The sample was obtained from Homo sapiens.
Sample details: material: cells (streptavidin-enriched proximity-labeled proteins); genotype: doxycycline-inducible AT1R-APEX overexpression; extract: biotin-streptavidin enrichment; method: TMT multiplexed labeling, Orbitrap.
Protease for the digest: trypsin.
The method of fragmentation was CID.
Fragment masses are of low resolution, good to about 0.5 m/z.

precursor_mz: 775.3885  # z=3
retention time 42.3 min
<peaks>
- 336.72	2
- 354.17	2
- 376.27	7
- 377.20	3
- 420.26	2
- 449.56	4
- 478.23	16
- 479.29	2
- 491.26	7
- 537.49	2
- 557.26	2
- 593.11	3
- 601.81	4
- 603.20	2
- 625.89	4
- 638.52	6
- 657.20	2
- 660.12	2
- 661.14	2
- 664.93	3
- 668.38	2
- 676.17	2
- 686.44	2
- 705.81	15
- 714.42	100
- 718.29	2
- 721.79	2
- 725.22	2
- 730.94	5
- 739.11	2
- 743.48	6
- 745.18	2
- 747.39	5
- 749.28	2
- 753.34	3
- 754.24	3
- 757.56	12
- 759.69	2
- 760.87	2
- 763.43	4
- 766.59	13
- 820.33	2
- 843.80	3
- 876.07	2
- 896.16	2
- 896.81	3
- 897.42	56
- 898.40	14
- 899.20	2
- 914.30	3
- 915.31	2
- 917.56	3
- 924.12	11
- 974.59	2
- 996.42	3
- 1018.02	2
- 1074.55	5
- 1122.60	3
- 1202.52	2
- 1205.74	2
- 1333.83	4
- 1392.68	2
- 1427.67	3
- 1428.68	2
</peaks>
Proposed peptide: [+229.1629]-FTPPPQPQQC[+57.0215]M[+15.9949]EFDK[+229.1629]
Confidence: 0.99
Alternative assignments: nothing close
Modifications: a TMT 6/10/11-plex tag on the N-terminus, carbamidomethylation on C10, oxidation on M11 and a TMT 6/10/11-plex tag on K15
Elemental formula: C98[13C]8H160N22[15N]2O30S2
Species: Homo sapiens
Order not fixed by the main ion series: F1-T2, P3-Q6, P7-Q8, M11-E12
Peak labels: 714.42 y(9) 2+, 897.42 b(6), 478.23 b(2), 898.40 b(6) M+1, 924.12 y(13) 2+, 491.26 y(2), 376.27 y(1), 1074.55 y(6), 625.89 b(9) 2+, 601.81 y(7) 2+, 1427.67 y(9), 1122.60 b(8), 843.80 b(12) 2+, 917.56 b(13) 2+, 914.30 y(5), 1202.52 y(7), 479.29 b(2) M+1, 1428.68 y(9) M+1